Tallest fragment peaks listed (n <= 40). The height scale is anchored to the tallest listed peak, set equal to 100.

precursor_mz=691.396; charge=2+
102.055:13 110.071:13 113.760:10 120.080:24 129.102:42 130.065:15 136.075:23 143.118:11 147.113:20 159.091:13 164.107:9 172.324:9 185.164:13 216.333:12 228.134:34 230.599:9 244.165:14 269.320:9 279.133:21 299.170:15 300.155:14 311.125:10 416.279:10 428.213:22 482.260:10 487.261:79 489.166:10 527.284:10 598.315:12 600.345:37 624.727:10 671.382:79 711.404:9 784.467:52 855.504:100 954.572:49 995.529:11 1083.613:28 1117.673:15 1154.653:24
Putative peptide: AGVAEVALALPSAGR
Match probability: 99%
Modifications: none; Calculated monoisotopic mass: 1380.7725 Da; Backbone bonds with an ion: 8 of 14; Precursor neutral mass: 1380.777 Da
Labelled peaks:
y5	487.261
y6	600.345
y7	671.382
y8	784.467
y9	855.504
y10	954.572
y11	1083.613
y12	1154.653
b3	228.134
b4	299.170
b5	428.213
b6	527.284
b7	598.315
b8	711.404
int. VAE	300.155
imm(E)	102.055

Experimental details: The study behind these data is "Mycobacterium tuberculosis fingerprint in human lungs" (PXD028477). The study covers Homo sapiens and Mycobacterium tuberculosis H37Rv. Conditions of this sample: material: exhaled breath condensate; extract: total protein, trypsin digest. Digestion enzyme: trypsin. The spectra were recorded on Q Exactive HF-X.